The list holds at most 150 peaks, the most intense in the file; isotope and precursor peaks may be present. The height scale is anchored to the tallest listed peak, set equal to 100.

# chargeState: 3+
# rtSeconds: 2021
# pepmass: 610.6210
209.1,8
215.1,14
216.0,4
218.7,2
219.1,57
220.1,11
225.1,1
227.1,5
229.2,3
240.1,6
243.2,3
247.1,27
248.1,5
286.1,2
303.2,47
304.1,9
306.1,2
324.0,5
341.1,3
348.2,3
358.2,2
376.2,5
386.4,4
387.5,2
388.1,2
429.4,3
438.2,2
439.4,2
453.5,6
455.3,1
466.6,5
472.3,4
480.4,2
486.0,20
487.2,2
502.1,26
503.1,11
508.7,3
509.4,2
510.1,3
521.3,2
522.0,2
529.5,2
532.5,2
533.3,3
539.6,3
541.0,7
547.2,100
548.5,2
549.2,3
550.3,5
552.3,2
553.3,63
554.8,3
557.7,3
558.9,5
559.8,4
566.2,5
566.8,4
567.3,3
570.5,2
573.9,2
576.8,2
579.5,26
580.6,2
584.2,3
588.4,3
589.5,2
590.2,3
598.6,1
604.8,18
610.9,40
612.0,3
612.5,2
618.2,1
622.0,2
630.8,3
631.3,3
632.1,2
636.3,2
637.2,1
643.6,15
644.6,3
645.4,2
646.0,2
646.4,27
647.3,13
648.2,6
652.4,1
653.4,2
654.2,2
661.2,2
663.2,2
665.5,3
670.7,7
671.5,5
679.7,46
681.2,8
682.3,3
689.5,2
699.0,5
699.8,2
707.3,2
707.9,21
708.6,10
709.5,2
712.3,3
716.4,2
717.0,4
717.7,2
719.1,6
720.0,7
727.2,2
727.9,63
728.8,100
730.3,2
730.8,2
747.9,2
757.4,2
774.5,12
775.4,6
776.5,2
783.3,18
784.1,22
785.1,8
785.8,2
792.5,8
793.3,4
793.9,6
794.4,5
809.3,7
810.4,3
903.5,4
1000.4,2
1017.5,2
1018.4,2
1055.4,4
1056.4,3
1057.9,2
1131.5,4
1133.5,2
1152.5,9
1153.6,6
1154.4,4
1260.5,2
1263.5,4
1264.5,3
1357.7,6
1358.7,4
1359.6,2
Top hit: FVEPPENNEKPMDQR
Match probability: 99%
Alternatives: none
Modifications: none
Elemental formula: C78H120N22O27S
Calculated mass: 1828.8414 Da
Mass error: -0.1 ppm
Backbone bonds with an ion: 11 of 14
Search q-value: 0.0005
Observed mass: 1828.841 Da
Fragment assignments: 219.1 a2, 229.2 b2-H2O, 247.1 b2, 303.2 y2, 348.2 a3, 376.2 b3, 486.0 y12(3+), 549.2 y4, 552.3 b5-H2O, 570.5 b5, 604.8 parent-H2O(3+), 630.8 y10(2+), 646.4 y5, 647.3 y5 M+1, 679.7 y11(2+), 681.2 b6-H2O, 682.3 b6-H2O M+1, 727.9 y12(2+), 774.5 y6, 775.4 y6 M+1, 783.3 y13-H2O(2+), 792.5 y13(2+), 903.5 y7, 1017.5 y8, 1131.5 y9, 1357.7 y11, 1358.7 y11 M+1

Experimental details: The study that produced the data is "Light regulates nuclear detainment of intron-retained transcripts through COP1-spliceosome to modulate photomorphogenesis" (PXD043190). The sample material stems from Arabidopsis thaliana. Sample conditions: genotype: DCS6 overexpression (YFP tag); treatment: immunoprecipitation bait DCS6 (YFP tag). The digesting enzyme was trypsin. MS instrument: Orbitrap Fusion | fragmentation: HCD. Fragment masses are of low resolution, good to about 0.5 m/z.